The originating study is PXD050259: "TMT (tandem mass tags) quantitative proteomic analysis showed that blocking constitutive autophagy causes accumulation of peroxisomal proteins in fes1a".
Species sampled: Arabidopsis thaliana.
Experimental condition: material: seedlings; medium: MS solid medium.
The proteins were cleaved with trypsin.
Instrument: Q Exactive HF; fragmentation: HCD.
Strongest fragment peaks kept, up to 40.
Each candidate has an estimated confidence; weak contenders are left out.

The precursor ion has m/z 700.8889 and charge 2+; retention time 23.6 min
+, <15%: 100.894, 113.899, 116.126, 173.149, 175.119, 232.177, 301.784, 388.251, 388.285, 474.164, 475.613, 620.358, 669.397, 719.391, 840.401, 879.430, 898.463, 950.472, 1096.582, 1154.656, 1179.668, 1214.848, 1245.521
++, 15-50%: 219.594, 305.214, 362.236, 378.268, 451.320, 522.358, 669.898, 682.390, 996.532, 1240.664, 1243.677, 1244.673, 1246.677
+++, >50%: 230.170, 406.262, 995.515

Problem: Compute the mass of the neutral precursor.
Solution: 1399.763 Da. Working: subtract the proton mass 1.00728 from the m/z, then multiply by 2.

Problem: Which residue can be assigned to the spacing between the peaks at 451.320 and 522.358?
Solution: The observed gap, 71.038, agrees with the residue mass of alanine (A), 71.037.

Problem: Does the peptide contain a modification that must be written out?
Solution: Yes: a TMTpro tag on the N-terminus, carbamidomethylation on C5 and a TMTpro tag on K7.

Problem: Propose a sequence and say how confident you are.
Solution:
* (tmtpro)-TPSEC(cam)AK(tmtpro)	99%

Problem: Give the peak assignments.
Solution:
y1+	451.32
y2+	522.36
y3+	682.39
y5+	898.46
y6+	995.52
b1+	406.26
b4+	719.39
a1+	378.27
int(PSEC(cam))	474.16
cleaved tag	305.21